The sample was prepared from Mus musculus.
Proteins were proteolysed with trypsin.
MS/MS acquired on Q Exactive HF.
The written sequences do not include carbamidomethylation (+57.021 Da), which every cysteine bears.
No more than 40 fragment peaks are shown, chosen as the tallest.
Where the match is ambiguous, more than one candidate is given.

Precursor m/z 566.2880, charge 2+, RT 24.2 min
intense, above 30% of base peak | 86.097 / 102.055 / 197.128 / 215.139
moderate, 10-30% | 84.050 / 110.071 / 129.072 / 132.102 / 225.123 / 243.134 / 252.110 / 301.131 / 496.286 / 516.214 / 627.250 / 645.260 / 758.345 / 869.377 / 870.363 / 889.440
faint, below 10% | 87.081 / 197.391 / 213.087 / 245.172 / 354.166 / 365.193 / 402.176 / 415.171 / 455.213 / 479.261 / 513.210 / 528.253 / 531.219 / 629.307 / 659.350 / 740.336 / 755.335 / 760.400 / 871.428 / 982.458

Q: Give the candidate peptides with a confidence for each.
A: EIETYHNLL, confident

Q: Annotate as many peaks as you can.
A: L/I immonium at 86.097; a2 at 215.139; a1 at 102.055; y1 at 132.102; b2-H2O at 225.123; b7-H2O at 869.377; y4 at 496.286; b2 at 243.134; H immonium at 110.071; int(HN) at 252.110; y7 at 889.440; b7-NH3 at 870.363; int(YH) at 301.131; y7-H2O at 871.428; y6 at 760.400; int(TYH) at 402.176; int(YHN) at 415.171; b3-H2O at 354.166; int(ETYH) at 531.219; b6-H2O at 755.335; y5 at 659.350; b8-H2O at 982.458; b4-H2O at 455.213; int(HNL) at 365.193; int(YHNL) at 528.253; y4-NH3 at 479.261

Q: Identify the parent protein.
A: Keratin, type I cytoskeletal 9 (KRT9, P35527, Homo sapiens), residues 450 to 458.

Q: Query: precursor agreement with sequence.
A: Against the calculated m/z of 566.2877, the error is +0.6 ppm.